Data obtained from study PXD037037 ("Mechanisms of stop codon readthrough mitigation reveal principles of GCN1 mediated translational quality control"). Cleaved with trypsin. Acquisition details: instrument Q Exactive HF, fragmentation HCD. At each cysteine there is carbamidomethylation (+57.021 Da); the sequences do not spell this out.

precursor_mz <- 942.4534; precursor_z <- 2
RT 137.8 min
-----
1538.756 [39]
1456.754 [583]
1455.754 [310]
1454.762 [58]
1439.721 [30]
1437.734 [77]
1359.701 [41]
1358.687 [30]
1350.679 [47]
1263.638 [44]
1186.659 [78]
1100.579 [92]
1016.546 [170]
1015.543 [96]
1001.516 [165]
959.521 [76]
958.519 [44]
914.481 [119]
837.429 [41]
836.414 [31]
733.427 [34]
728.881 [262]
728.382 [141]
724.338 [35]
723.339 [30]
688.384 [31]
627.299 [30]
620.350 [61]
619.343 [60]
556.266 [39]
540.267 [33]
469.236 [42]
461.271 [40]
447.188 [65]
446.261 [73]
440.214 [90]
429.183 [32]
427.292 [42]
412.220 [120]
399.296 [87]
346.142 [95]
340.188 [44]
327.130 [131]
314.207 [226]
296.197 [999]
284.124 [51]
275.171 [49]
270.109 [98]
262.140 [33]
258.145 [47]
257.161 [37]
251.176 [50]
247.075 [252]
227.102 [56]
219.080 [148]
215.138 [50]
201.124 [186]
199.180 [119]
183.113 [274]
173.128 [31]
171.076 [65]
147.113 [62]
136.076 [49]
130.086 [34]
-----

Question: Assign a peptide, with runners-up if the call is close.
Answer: DMVTSSYVSPELEALDK
ID confidence: 0.99

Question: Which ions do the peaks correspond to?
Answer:
130.086: y(1)-NH3
136.076: imm(Y)
147.113: y(1)
219.080: a(2)
247.075: b(2)
262.140: y(2)
340.188: int PEL
346.142: b(3)
429.183: b(4)-H2O
446.261: y(4)
447.188: b(4)
540.267: int PELEA
688.384: y(6)
914.481: y(8)
1001.516: y(9)
1100.579: y(10)
1263.638: y(11)
1350.679: y(12)
1538.756: y(14)
Another precursor seems to contribute: VTLIPGDGIGPEISASVQK, charge 2, m/z 941.02; its peaks: b(2) 201.124, y(2) 275.171, b(3) 314.207, b(4) 427.292, y(4) 461.271, y(6) 619.343, y(9) 958.519, y(10) 1015.543